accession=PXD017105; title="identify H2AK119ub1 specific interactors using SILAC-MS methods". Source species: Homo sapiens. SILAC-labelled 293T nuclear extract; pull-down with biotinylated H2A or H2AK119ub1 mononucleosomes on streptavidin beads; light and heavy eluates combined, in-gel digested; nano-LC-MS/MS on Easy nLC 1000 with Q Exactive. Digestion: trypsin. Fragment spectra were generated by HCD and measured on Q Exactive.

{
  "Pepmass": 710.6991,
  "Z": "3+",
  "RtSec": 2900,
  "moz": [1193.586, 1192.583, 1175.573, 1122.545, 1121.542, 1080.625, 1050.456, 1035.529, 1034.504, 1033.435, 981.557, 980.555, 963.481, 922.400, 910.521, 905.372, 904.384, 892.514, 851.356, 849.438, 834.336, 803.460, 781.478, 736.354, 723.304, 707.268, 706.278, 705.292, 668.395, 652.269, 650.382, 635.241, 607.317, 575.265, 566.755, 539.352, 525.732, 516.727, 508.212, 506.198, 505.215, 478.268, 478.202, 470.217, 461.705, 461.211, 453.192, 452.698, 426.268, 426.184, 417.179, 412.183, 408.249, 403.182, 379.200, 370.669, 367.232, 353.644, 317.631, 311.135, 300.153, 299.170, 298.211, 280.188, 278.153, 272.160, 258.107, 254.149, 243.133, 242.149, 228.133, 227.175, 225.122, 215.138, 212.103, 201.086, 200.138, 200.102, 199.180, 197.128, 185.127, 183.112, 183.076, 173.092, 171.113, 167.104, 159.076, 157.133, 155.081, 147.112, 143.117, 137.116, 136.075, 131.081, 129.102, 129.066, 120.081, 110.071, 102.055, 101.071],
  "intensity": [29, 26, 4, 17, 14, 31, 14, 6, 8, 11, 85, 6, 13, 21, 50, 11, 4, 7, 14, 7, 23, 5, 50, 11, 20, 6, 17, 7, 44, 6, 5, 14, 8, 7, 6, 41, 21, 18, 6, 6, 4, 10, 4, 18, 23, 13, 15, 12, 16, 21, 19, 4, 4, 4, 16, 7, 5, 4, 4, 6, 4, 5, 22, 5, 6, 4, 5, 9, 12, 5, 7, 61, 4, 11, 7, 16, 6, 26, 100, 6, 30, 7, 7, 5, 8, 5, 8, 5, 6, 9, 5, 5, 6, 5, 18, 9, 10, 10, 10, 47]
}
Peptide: QEQHEAQAQVAELELQLR(+10)
Conf.: 0.99
Also possible: none
Mods: a heavy SILAC label on R18
Theoretical neutral mass: 2129.0741 Da
Share of listed intensity explained: 62%
Protein: Nuclear mitotic apparatus protein 1 (NUMA1, Q14980)
Protein's organism: Homo sapiens
Stretches of unproven order: Q1-E2, Q3-E5
Marked peaks:
101.071 a1
102.055 immonium E
110.071 immonium H
143.117 int VA-CO
171.113 int VA
173.092 int EA-CO
183.076 int EA-H2O
185.127 y1
200.102 int AQ
200.138 int QV-CO
201.086 int EA
215.138 int EL-CO
225.122 int EL-H2O
228.133 int QV
242.149 int LQ
243.133 int EL
258.107 b2
298.211 y2
299.170 int AQV
300.153 int VAE
317.631 b5-H2O²⁺
353.644 b6-NH3²⁺
417.179 b7-H2O²⁺
426.184 b7²⁺
426.268 y3
452.698 b8-H2O²⁺
453.192 b8-NH3²⁺
461.705 b8²⁺
505.215 b4-H2O
506.198 b4-NH3
516.727 b9-H2O²⁺
525.732 b9²⁺
539.352 y4
566.755 b10-NH3²⁺
575.265 b10²⁺
635.241 b5-NH3
650.382 y5-H2O
652.269 b5
668.395 y5
705.292 b6-H2O
706.278 b6-NH3
723.304 b6
781.478 y6
834.336 b7-NH3
851.356 b7
892.514 y7-H2O
904.384 b8-H2O
905.372 b8-NH3
910.521 y7
922.400 b8
981.557 y8
1033.435 b9-NH3
1050.456 b9
1080.625 y9